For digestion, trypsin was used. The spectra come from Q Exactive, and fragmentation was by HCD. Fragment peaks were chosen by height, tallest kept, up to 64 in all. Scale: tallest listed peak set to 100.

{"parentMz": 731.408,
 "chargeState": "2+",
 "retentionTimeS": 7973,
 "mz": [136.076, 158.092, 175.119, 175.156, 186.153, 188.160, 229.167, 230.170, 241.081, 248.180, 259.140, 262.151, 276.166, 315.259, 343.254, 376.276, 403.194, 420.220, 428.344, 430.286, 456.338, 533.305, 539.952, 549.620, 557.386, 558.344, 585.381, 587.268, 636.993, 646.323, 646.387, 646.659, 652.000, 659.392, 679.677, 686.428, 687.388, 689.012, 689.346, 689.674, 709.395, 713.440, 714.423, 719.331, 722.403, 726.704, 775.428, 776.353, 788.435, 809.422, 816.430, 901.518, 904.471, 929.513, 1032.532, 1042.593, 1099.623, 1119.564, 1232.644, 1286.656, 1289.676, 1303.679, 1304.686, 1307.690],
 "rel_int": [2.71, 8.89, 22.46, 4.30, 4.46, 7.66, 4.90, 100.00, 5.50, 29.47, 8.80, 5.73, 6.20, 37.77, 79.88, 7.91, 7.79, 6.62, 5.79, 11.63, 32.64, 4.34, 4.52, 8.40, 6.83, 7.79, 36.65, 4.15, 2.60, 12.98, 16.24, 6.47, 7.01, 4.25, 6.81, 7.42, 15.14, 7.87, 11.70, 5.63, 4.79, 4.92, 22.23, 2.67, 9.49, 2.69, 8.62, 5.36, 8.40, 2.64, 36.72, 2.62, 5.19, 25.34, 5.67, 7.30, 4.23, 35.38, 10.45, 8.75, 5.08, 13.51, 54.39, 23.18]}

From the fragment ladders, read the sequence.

The precursor has m/z 731.408 and charge 2+, which gives a neutral mass of 1460.801 Da.

The y series is read from the C-terminus and starts from water plus a proton (19.018):
y1 175.119: +156.101 = R
y2 276.166: +101.047 = T
y4 420.220: +144.054 = a gap, perhaps G + S
y5 533.305: +113.085 = L/I
y6 646.387: +113.082 = L/I
y7 775.428: +129.041 = E
y8 904.471: +129.043 = E
y9 1032.532: +128.061 = Q
y10 1119.564: +87.032 = S
Intact peptide (MH+) less the final y ion: 342.24 = L/I with the terminal +229.16

b ions: N-terminus first, starting mass one proton (1.007):
b1 343.254: +342.247 = L/I with the terminal +229.16
b2 430.286: +87.032 = S
b3 558.344: +128.058 = Q
b4 687.388: +129.044 = E
b5 816.430: +129.042 = E
b6 929.513: +113.083 = L/I
b7 1042.593: +113.080 = L/I
b8 1099.623: +57.030 = G
From the end of the b ladder to the whole peptide (MH+, less water): 344.18 = an open gap

From b 1099.623, y 276.166 and the neutral mass: 87.03 = S

The matching peptide is [+229.1629]-LSQEEILGSTR; 1460.804 Da is its calculated mass. Note that the steps do not separate L from I.

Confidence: very strong, 99%
Matched peaks: 158.092 (y1-NH3); 175.119 (y1); 230.170 (cleaved tag); 259.140 (y2-NH3); 276.166 (y2); 315.259 (a1); 343.254 (b1); 403.194 (y4-NH3); 420.220 (y4); 430.286 (b2); 533.305 (y5); 558.344 (b3); 646.387 (y6); 659.392 (a4); 687.388 (b4); 722.403 (precursor-H2O^2); 775.428 (y7); 788.435 (a5); 816.430 (b5); 901.518 (a6); 904.471 (y8); 929.513 (b6); 1032.532 (y9); 1042.593 (b7); 1099.623 (b8); 1119.564 (y10)